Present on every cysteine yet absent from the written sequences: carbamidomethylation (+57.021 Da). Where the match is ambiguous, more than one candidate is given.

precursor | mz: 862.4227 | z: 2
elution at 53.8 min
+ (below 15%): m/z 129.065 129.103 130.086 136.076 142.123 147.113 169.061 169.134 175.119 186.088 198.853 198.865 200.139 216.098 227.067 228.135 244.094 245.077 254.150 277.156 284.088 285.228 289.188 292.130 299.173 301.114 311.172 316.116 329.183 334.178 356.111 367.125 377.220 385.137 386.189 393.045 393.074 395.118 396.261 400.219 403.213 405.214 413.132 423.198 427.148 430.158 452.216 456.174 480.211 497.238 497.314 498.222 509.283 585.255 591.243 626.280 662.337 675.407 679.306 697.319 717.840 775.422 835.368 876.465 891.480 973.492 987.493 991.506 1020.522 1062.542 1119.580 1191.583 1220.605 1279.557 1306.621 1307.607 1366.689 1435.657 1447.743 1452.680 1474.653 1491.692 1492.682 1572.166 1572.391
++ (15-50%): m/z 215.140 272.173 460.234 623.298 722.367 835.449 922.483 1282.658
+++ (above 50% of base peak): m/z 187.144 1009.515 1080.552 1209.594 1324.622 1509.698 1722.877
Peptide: TIGQDEASSIVYGMPR
Match probability: 99%
Modifications: none | Molecular formula: C73H118N20O26S | Intensity explained: 76% | Protein: Protein-glutamate methylesterase/protein-glutamine glutaminase (cheB, A0A0B7GRT4) | Protein positions: 332-347 | Precursor neutral mass: 1722.831 Da | Order taken from the database: T1-I2, G3-Q4
Interpreted peaks:
y1: 175.119
y2: 272.173
y3: 403.213
y4: 460.234
y5: 623.298
y6: 722.367
y7: 835.449
y8: 922.483
y9: 1009.515
y10: 1080.552
y11: 1209.594
y12: 1324.622
y14: 1509.698
b2: 215.140
b4: 400.219
b14: 1452.680
y3-NH3: 386.189
y9-H2O: 991.506
y10-H2O: 1062.542
y11-H2O: 1191.583
y12-H2O: 1306.621
y12-NH3: 1307.607
y13-H2O²⁺: 717.840
y14-H2O: 1491.692
y14-NH3: 1492.682
b3-H2O: 254.150
b5-H2O: 497.238
b5-NH3: 498.222
b6-H2O: 626.280
b7-H2O: 697.319
a2: 187.144
int GQ: 186.088
int QD-CO: 216.098
int DE-H2O: 227.067
int QD: 244.094
int DE: 245.077
int IGQ: 299.173
int GQD: 301.114
int DEA: 316.116
int GQDE: 430.158
imm. Y: 136.076

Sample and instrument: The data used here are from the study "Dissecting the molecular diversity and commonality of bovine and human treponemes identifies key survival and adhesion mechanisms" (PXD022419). Conditions of this sample: organism: Treponema phagedenis; material: cell pellet. Digestion: trypsin. Mass spectrometer used: Q Exactive.